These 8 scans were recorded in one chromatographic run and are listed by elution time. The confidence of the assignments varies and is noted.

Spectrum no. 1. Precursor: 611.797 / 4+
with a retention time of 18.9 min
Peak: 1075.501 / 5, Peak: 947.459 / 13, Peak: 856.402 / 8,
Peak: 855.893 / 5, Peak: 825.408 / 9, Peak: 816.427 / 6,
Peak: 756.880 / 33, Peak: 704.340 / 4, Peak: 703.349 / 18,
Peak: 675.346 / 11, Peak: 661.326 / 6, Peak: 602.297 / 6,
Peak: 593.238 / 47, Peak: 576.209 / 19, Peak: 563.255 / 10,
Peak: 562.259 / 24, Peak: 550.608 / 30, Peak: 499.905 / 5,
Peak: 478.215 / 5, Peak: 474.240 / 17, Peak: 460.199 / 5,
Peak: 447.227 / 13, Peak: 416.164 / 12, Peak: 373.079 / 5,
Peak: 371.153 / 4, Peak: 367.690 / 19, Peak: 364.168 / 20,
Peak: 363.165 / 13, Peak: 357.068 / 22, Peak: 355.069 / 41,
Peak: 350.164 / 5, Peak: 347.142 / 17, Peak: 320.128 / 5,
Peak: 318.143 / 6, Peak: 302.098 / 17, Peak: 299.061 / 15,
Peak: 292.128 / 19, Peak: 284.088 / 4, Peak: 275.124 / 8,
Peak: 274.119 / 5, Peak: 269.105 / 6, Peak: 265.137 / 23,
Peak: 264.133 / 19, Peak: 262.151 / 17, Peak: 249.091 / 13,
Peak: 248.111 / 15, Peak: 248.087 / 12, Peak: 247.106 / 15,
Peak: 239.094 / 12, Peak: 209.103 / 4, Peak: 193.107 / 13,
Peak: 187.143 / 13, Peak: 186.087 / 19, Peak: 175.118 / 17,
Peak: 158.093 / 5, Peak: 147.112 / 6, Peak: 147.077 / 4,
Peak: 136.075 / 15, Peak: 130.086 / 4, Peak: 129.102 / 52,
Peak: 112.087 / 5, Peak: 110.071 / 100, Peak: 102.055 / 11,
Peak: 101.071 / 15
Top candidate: HMVTHKPGTDQHQMLTQGAGNR (0.90)
Modifications: none; Chemical formula: C100H162N36O32S2
Assignments:
- y1, 175.118
- y5, 474.240
- y6, 602.297
- y7, 703.349
- y8, 816.427
- y9, 947.459
- y16(2+), 855.893
- b2, 269.105
- b6(2+), 367.690
- b13(3+), 499.905
- y1-NH3, 158.093
- b3-H2O, 350.164
- int(GAG), 186.087
- int(PGTD), 371.153
- Imm-Q, 101.071
- Imm-H, 110.071
- Imm-R-NH3, 112.087
- y16(2+) iso1, 856.402

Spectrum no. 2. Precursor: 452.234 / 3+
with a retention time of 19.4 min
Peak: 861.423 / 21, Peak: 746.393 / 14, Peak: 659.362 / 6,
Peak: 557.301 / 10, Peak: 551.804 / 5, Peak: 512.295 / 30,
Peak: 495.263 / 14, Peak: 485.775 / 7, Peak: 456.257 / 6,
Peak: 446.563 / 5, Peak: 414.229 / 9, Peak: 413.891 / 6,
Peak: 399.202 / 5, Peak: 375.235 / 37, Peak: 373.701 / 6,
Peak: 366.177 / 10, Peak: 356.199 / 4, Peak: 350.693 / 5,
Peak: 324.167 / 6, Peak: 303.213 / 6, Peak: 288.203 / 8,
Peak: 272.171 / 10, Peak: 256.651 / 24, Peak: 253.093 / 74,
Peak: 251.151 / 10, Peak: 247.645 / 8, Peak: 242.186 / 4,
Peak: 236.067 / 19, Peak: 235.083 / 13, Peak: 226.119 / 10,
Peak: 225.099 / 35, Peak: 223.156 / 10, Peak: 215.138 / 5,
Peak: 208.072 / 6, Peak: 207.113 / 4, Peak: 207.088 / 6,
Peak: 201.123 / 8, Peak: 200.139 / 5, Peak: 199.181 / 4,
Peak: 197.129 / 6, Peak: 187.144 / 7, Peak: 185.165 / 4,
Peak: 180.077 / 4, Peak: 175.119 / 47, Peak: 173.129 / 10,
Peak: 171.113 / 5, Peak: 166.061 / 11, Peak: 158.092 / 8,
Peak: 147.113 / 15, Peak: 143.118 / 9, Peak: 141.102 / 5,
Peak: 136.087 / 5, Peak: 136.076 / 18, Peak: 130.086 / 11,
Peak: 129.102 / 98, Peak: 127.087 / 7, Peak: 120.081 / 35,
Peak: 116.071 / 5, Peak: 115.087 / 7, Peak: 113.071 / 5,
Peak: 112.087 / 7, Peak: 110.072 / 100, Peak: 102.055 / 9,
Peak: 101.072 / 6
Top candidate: DHIKDSFHSLR (0.99)
Modifications: none; Chemical formula: C59H91N19O18
Assignments:
- y1, 175.119
- y2, 288.203
- y3, 375.235
- y4, 512.295
- y4(2+), 256.651
- y5, 659.362
- y6, 746.393
- y6(2+), 373.701
- y7, 861.423
- y8(2+), 495.263
- y9(2+), 551.804
- y10(3+), 413.891
- b2, 253.093
- b3, 366.177
- y1-NH3, 158.092
- y4-H2O(2+), 247.645
- b2-H2O, 235.083
- a2, 225.099
- int(SL-CO), 173.129
- int(SL), 201.123
- int(HI-CO), 223.156
- int(IK), 242.186
- int(HI), 251.151
- Imm-H, 110.072
- Imm-R-NH3, 112.087
- Imm-F, 120.081

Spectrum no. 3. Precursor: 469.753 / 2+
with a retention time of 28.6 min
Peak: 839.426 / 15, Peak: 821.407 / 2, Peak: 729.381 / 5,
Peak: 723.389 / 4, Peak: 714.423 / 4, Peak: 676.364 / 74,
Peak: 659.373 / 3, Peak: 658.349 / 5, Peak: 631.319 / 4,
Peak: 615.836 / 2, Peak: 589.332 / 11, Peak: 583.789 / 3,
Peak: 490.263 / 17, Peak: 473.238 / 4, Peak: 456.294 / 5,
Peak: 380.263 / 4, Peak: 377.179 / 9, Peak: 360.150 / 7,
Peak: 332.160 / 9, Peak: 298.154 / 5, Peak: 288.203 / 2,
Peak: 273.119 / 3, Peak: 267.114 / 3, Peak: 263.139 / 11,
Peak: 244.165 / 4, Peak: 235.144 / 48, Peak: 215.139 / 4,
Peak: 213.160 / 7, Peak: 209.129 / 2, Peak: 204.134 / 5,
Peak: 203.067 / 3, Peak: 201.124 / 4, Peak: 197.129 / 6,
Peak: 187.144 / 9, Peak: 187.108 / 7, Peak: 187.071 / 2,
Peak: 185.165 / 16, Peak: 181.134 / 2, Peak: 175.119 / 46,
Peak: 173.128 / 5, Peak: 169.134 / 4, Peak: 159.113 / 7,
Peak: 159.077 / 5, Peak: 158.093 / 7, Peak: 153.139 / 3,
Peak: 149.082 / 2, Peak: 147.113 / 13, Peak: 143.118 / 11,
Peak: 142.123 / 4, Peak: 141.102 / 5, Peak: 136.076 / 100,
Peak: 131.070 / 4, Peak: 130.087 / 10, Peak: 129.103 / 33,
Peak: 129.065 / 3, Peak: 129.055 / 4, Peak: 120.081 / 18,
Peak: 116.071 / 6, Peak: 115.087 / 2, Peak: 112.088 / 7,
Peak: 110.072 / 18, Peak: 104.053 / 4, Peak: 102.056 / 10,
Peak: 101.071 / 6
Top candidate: VYSVLSDR (0.99)
Modifications: none; Chemical formula: C41H67N11O14
Assignments:
- y1, 175.119
- y3, 377.179
- y4, 490.263
- y5, 589.332
- y6, 676.364
- y7, 839.426
- b2, 263.139
- y1-NH3, 158.093
- y2-NH3, 273.119
- y3-NH3, 360.150
- y4-NH3, 473.238
- y6-H2O, 658.349
- b3-H2O, 332.160
- a2, 235.144
- int(SV-CO), 159.113
- int(LS-CO), 173.128
- int(VL-CO), 185.165
- int(SV), 187.108
- int(LS), 201.124
- int(SD), 203.067
- int(VL), 213.160
- Imm-R-NH3, 112.088
- Imm-Y, 136.076

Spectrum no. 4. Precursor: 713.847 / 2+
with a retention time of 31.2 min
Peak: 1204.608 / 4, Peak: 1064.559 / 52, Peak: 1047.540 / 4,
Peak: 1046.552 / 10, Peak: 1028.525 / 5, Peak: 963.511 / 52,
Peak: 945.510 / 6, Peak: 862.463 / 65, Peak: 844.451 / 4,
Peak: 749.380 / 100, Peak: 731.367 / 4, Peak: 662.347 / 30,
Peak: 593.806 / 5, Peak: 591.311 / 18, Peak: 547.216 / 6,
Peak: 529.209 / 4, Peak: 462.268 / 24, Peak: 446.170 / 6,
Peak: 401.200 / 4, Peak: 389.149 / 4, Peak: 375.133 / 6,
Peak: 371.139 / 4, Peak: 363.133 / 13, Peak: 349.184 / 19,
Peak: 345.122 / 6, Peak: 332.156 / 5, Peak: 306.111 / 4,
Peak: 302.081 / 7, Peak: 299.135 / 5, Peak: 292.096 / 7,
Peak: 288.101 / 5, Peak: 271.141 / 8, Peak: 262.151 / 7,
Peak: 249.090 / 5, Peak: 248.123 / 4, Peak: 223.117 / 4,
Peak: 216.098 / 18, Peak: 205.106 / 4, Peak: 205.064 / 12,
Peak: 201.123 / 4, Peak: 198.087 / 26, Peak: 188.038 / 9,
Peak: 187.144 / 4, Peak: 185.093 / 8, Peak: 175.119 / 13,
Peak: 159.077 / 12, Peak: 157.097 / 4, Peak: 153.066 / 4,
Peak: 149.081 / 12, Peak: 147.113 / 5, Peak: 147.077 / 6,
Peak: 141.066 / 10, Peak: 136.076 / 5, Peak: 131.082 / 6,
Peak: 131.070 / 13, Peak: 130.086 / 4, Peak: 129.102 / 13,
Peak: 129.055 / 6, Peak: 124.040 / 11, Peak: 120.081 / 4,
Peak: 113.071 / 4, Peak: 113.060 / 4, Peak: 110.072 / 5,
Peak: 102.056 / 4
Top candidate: ASGM(ox)TTLSAELSSR (0.99)
Modifications: oxidation on M4; Chemical formula: C56H99N17O24S
Assignments:
- y1, 175.119
- y2, 262.151
- y3, 349.184
- y4, 462.268
- y5, 591.311
- y6, 662.347
- y7, 749.380
- y8, 862.463
- y9, 963.511
- y10, 1064.559
- b2, 159.077
- b3, 216.098
- b4, 363.133
- y3-NH3, 332.156
- y7-H2O, 731.367
- y8-H2O, 844.451
- y9-H2O, 945.510
- y10-H2O, 1046.552
- y10-NH3, 1047.540
- b2-H2O, 141.066
- b3-H2O, 198.087
- b4-CH4SO, 299.135
- b4-H2O, 345.122
- b5-H2O, 446.170
- b6-H2O, 547.216
- a2, 131.082
- int(LS), 201.123
- int(GM(ox)), 205.064
- int(M(ox)T), 249.090
- int(GM(ox)T-H2O), 288.101
- int(SGM(ox)), 292.096
- int(GM(ox)T), 306.111
- Imm-E, 102.056

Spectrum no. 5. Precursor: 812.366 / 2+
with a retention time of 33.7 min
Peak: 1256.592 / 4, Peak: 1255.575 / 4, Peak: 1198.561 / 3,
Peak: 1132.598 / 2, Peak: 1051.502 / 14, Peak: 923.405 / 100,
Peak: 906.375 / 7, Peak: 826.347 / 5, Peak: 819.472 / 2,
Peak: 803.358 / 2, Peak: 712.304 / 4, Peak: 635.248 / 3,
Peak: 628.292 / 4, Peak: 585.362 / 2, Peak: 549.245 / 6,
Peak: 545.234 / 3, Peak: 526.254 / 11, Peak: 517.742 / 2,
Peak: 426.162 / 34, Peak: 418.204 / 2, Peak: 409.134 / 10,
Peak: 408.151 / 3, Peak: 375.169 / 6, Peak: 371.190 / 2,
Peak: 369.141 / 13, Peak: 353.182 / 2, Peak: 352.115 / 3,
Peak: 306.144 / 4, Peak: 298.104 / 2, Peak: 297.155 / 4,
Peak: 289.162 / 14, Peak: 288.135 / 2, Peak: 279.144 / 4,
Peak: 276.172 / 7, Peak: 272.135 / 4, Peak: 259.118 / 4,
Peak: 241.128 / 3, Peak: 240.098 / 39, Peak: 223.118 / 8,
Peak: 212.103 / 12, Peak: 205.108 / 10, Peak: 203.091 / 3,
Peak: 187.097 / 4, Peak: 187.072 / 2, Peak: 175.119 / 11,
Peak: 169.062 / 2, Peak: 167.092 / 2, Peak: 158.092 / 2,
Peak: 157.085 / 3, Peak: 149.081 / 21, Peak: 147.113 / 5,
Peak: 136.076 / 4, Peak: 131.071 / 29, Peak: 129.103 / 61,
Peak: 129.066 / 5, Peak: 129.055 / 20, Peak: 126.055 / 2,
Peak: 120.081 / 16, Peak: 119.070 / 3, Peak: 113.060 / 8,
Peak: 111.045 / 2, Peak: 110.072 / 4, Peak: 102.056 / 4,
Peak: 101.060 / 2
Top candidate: (pyro)-QQEGFKPNYMENR (0.99)
Modifications: cyclisation to pyroglutamate on the N-terminus; Chemical formula: C70H102N20O23S
Assignments:
- y1, 175.119
- y2, 289.162
- y3, 418.204
- y4, 549.245
- y5, 712.304
- y6, 826.347
- y7, 923.405
- y8, 1051.502
- y8(2+), 526.254
- y9, 1198.561
- y10, 1255.575
- y10(2+), 628.292
- b2, 240.098
- b3, 369.141
- b4, 426.162
- y1-NH3, 158.092
- y2-NH3, 272.135
- y7-NH3, 906.375
- y8-NH3(2+), 517.742
- b3-NH3, 352.115
- b4-H2O, 408.151
- b4-NH3, 409.134
- a2, 212.103
- prec-H2O(2+), 803.358
- int(EG-H2O), 169.062
- int(EG), 187.072
- int(FK), 276.172
- int(PNY), 375.169
- int(PNYME), 635.248
- Imm-E, 102.056
- Imm-F, 120.081
- Imm-Y, 136.076

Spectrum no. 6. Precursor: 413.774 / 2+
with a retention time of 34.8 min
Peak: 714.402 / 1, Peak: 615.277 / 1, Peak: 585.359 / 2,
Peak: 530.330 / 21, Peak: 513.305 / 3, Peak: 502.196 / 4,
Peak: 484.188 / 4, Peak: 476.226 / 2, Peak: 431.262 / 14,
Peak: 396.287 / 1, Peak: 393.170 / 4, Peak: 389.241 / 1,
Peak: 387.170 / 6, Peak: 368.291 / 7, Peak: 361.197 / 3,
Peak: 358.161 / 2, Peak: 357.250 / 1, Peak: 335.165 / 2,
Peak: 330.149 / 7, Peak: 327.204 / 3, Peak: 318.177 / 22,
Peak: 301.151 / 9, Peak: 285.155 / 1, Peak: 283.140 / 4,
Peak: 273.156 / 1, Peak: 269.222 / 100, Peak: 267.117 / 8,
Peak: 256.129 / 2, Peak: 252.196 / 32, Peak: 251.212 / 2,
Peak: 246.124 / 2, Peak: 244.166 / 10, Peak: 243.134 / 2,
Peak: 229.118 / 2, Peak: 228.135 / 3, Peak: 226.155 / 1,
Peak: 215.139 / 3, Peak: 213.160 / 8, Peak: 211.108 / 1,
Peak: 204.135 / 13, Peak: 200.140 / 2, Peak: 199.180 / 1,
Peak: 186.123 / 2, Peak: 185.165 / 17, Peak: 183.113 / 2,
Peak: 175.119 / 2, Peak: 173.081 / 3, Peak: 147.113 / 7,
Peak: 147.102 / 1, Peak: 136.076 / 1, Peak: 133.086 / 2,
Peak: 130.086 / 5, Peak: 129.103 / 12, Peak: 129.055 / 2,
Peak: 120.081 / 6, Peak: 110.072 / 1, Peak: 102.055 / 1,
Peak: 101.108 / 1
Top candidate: unidentified

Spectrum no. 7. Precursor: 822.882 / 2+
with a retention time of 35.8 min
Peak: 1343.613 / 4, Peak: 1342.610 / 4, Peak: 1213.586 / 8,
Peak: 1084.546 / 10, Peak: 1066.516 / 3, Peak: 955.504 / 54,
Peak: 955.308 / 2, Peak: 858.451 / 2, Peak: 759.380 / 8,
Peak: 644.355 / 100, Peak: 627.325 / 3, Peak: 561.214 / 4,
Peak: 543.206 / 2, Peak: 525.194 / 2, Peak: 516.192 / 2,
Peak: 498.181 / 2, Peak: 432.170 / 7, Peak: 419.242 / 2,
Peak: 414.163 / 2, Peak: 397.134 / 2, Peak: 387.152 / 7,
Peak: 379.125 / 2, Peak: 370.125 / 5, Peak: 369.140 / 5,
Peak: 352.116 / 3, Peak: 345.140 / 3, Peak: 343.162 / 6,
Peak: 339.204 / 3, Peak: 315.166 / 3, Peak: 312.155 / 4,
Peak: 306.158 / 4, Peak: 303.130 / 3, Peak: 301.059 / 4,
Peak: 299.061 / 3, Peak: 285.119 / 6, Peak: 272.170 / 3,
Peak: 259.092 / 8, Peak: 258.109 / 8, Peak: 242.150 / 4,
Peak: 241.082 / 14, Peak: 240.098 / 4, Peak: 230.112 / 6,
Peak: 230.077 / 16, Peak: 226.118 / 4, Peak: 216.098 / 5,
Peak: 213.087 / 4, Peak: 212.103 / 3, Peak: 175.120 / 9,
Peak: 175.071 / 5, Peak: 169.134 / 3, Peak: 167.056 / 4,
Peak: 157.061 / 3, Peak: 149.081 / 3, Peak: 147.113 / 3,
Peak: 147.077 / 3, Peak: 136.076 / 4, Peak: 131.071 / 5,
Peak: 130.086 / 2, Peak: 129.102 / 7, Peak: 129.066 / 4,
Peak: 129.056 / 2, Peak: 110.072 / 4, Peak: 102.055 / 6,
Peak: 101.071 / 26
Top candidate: SSQEEEPVDPQLMR (0.99)
Modifications: none; Chemical formula: C67H109N19O27S
Assignments:
- y1, 175.120
- y2, 306.158
- y3, 419.242
- y5, 644.355
- y6, 759.380
- y7, 858.451
- y8, 955.504
- y9, 1084.546
- y10, 1213.586
- b2, 175.071
- b3, 303.130
- b4, 432.170
- b5, 561.214
- y5-NH3, 627.325
- b2-H2O, 157.061
- b3-H2O, 285.119
- b4-H2O, 414.163
- b5-H2O, 543.206
- a2, 147.077
- int(DP), 213.087
- int(SQ), 216.098
- int(PQ), 226.118
- int(QE-CO), 230.112
- int(QE-H2O), 240.098
- int(EE-H2O), 241.082
- int(QL), 242.150
- int(QE), 258.109
- int(EE), 259.092
- int(PVD), 312.155
- int(PQL), 339.204
- int(SQE), 345.140
- int(QEE-H2O), 369.140
- int(QEE), 387.152
- int(QEEE), 516.192
- Imm-Q, 101.071
- Imm-E, 102.055

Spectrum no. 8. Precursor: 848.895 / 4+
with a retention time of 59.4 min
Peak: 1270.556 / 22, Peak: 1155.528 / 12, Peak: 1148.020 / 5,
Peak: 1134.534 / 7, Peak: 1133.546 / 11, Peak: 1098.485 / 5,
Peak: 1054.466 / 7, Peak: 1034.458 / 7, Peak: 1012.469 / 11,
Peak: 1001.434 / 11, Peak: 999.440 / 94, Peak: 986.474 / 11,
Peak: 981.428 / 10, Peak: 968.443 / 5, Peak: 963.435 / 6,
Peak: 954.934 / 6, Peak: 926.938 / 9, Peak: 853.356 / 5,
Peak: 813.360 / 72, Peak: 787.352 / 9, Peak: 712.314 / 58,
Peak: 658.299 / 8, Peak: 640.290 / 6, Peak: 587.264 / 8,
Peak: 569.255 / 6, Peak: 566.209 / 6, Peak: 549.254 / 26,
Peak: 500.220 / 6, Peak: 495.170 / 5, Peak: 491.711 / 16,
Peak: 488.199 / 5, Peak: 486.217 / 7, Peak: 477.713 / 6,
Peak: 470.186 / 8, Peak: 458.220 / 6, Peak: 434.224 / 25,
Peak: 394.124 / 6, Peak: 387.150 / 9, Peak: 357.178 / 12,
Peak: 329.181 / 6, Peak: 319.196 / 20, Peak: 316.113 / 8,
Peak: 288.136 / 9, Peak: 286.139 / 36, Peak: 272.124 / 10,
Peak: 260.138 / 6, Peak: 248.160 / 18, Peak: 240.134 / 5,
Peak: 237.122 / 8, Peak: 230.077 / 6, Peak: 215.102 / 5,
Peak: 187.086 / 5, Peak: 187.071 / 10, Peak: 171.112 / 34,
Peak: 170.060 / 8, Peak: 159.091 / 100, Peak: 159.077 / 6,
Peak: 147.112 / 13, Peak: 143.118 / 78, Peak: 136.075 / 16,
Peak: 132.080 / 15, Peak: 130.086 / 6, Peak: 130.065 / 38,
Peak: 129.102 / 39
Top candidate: AVDAETAEKAFKQYANDNGVDGVWTYDDATK (0.99)
Modifications: none; Chemical formula: C148H218N38O54
Assignments:
- y1, 147.112
- y2, 248.160
- y3, 319.196
- y4, 434.224
- y5, 549.254
- y6, 712.314
- y7, 813.360
- y8, 999.440
- y8(2+), 500.220
- y10, 1155.528
- y11, 1270.556
- b2, 171.112
- b3, 286.139
- b4, 357.178
- b5, 486.217
- b6, 587.264
- b7, 658.299
- b8, 787.352
- b9(2+), 458.220
- b10, 986.474
- b11, 1133.546
- b17(2+), 926.938
- b19(2+), 1012.469
- b22(2+), 1148.020
- y1-H2O, 129.102
- y1-NH3, 130.086
- y8-H2O, 981.428
- y8-NH3(2+), 491.711
- b6-H2O, 569.255
- b7-H2O, 640.290
- a2, 143.118
- a4, 329.181
- int(DA-CO), 159.077
- int(DA), 187.071
- int(VD), 215.102
- int(ND), 230.077
- int(GVD), 272.124
- int(DAE), 316.113
- int(YDD), 394.124
- int(TYDD), 495.170
- Imm-Y, 136.075
- Imm-W, 159.091

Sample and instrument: Taxonomy: Homo sapiens. Enzyme used for proteolysis: trypsin. Instrument: Q Exactive, HCD.